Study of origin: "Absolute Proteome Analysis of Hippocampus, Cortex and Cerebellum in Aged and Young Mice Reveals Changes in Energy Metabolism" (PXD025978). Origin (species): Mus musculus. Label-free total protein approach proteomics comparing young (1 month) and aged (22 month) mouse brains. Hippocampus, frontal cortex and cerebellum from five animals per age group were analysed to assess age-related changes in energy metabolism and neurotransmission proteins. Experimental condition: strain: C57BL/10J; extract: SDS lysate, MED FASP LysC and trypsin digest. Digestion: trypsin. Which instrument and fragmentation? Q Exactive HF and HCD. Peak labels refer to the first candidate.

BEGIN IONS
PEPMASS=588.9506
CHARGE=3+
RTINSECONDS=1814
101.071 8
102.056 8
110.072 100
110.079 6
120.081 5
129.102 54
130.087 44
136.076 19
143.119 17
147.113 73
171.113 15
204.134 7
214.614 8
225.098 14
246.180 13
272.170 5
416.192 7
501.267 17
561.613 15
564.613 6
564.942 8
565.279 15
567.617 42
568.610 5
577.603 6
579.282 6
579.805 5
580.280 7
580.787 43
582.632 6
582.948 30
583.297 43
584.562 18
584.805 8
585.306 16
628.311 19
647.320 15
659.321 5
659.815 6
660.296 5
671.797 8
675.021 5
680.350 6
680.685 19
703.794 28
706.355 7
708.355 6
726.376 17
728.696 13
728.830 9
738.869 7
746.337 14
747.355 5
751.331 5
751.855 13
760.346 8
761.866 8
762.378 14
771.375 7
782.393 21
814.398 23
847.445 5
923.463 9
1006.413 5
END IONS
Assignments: 147.11: y1, 246.18: y2, 706.36: y12++, 814.40: y14++, 225.10: b2, 703.79: b12++, 129.10: y1-H2O, 130.09: y1-NH3, 647.32: y11-NH3++, 761.87: y13-H2O++, 782.39: y14-CH4SO++, 751.33: b13-H2O++, 567.62: precursor-CH4SO+++, 582.95: precursor-H2O+++, 102.06: imm E, 110.07: imm H, 120.08: imm F
Candidate: HSETFTRDNNM[Oxidation]GLVK, probability 0.90
Calculated mass: 1763.8261 Da | Error: +2.2 ppm | Bond coverage: 6 of 14